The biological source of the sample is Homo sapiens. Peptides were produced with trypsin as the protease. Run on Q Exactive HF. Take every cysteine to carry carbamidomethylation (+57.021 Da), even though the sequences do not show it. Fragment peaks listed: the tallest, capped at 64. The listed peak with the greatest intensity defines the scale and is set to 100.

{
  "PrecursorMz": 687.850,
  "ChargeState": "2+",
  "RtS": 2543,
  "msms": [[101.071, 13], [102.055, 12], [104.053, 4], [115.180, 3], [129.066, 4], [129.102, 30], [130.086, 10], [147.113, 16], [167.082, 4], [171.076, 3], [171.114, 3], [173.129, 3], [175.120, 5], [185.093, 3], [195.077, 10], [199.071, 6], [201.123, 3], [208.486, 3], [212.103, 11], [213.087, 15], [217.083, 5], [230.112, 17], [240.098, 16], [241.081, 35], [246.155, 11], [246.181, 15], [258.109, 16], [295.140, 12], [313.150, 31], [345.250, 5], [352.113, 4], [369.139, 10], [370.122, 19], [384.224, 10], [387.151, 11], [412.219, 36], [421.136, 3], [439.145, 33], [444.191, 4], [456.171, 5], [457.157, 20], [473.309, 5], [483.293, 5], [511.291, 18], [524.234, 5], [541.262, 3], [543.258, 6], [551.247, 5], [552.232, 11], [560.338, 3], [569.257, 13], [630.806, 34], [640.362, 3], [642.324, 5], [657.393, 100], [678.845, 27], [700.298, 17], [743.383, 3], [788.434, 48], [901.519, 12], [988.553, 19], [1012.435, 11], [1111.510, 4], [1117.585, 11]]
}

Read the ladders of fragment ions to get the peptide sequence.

Precursor record: m/z 687.850 | charge 2+ | neutral mass 1373.685 Da.

y series, C-terminal end first, starting from the mass of water plus a proton (19.018):
y1 147.113: +128.095 = K
y2 246.181: +99.068 = V
y3 345.250: +99.069 = V
y4 473.309: +128.059 = Q
y5 560.338: +87.029 = S
y6 657.393: +97.055 = P
y7 788.434: +131.041 = M
y8 901.519: +113.085 = L/I
y9 988.553: +87.034 = S
y10 1117.585: +129.032 = E
Subtract the last y ion from the whole peptide (MH+): 257.11 = a gap consistent with A + W, or E + Q

b ladder from the N-terminus, baseline proton = 1.007:
b2 258.109: +257.102 = a gap consistent with A + W, or C(+57.02) + P, or E + Q
b3 387.151: +129.042 = E

Putting the steps together: (257.102 Da)ESLMPSQVVK. This is not a full sequence. Each L may be isoleucine.

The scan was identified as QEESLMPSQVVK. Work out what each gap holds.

257.102 Da is QE, whose residues add up to 257.101.
The whole peptide comes to 1373.686 Da, against 1373.685 measured.

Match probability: 0.99
Fragment annotation:
  657.39 y6+
  788.43 y7+
  412.22 int(PSQV)
  241.08 b2-NH3+
  313.15 int(PSQ)
  129.10 y1-H2O+
  678.85 p-H2O++
  457.16 b4-NH3+
  370.12 b3-NH3+
  988.55 y9+
  511.29 int(PSQVV)
  230.11 a2+
  700.30 b6-H2O+
  240.10 b2-H2O+
  258.11 b2+
  147.11 y1+
  246.18 y2+
  569.26 b5-H2O+
  101.07 a1+
  295.14 int(PSQ-H2O)
  102.06 imm. E
  901.52 y8+
  1012.44 b9-H2O+
  387.15 b3+
  1117.59 y10+
  369.14 b3-H2O+
  130.09 y1-NH3+
  199.07 int(ES-H2O)
  456.17 b4-H2O+
  345.25 y3+
  217.08 int(ES)
  473.31 y4+
  1111.51 b10-H2O+
  104.05 imm. M
  167.08 int(PS-H2O)
  444.19 int(MPSQ)
  560.34 y5+
  185.09 int(PS)
  640.36 y6-NH3+
  201.12 int(SL)
  173.13 int(SL-CO)